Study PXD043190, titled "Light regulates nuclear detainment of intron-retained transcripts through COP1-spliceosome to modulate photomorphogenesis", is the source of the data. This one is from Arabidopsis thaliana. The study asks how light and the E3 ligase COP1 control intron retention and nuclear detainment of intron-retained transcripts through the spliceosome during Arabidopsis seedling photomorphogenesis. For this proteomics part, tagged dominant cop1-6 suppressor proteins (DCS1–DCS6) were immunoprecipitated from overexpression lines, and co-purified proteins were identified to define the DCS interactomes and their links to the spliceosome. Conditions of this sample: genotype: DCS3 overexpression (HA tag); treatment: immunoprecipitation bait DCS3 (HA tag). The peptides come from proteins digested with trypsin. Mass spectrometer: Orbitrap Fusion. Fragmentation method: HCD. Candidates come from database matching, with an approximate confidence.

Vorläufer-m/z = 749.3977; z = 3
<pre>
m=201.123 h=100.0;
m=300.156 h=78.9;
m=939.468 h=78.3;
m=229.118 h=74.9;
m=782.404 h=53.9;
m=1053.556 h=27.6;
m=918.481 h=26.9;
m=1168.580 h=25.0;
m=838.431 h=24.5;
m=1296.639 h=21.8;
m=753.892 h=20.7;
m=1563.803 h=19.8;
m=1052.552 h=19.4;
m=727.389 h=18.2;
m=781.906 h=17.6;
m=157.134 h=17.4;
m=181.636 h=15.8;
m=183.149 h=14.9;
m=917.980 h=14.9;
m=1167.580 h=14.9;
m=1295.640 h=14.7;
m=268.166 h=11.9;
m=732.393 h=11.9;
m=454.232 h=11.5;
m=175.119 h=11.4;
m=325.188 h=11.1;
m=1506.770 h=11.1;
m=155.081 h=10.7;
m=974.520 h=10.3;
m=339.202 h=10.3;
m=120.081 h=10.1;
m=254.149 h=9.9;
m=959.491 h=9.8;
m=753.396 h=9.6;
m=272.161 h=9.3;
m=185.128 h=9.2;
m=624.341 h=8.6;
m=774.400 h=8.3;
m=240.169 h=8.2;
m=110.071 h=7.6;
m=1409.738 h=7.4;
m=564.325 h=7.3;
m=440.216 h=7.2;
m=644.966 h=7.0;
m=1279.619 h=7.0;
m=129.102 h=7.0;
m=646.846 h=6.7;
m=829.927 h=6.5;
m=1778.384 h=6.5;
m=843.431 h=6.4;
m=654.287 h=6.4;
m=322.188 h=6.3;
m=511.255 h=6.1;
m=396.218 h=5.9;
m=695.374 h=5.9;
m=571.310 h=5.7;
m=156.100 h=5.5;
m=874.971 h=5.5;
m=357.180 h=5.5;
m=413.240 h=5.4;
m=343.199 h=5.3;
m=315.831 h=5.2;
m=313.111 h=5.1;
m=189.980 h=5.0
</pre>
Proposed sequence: DIAISAIGPIQDLPDYNKFR, probability 99%
PTMs: none
Formula: C102H160N26O31
Error: -1.3 ppm
Intensity explained: 56%
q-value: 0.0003
Neutral mass: 2245.171 Da
Annotation:
y1: 175.119
y2: 322.188
y4: 564.325
y5: 727.389
y7: 939.468
y8: 1052.552
y9: 1167.580
y10: 1295.640
y12++: 753.396
y13++: 781.906
b2: 229.118
b3: 300.156
b4: 413.240
b6: 571.310
y14-NH3++: 829.927
a2: 201.123
a3: 272.161
internal GP: 155.081
internal IA-CO: 157.134
internal IA: 185.128
internal IGP: 268.166
internal PIQ: 339.202
internal AISA: 343.199
internal PIQD: 454.232
imm. F: 120.081
y10 M+1: 1296.639